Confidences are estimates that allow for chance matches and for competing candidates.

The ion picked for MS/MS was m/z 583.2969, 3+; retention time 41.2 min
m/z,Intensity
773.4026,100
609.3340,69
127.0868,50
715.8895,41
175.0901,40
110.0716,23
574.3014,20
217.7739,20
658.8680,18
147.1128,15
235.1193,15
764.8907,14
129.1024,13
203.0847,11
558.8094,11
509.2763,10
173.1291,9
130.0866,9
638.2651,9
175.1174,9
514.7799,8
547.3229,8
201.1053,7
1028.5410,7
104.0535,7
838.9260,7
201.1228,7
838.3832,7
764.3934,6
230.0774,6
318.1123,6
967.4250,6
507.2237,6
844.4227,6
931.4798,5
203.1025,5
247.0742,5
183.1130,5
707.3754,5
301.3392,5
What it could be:
* AMDNVTVRQGESATLR (0.99)
PTMs: none
Calculated mass: 1746.8683 Da
Explained intensity: 63%
Observed mass: 1746.869 Da
Assignments:
- 104.0535: imm(M)
- 173.1291: int(VT-CO)
- 175.0901: a2
- 175.1174: y1
- 183.1130: int(VT-H2O)
- 201.1228: int(VT)
- 203.0847: b2
- 230.0774: int(DN)
- 247.0742: int(MD)
- 318.1123: b3
- 509.2763: y9++
- 547.3229: y5
- 558.8094: y10++
- 609.3340: y11++
- 658.8680: y12++
- 707.3754: y13-NH3++
- 715.8895: y13++
- 764.3934: y14-H2O++
- 764.8907: y14-NH3++
- 773.4026: y14++
- 838.9260: y15++
- 844.4227: y8-NH3

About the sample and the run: Organism of origin: Mus musculus. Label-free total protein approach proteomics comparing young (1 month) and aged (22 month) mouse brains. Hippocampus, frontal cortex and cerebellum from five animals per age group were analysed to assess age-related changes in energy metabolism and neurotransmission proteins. Sample details: strain: C57BL/10J; extract: SDS lysate, MED FASP LysC and trypsin digest. Digestion protease: trypsin. Tandem mass spectra were obtained on Q Exactive HF by means of HCD fragmentation.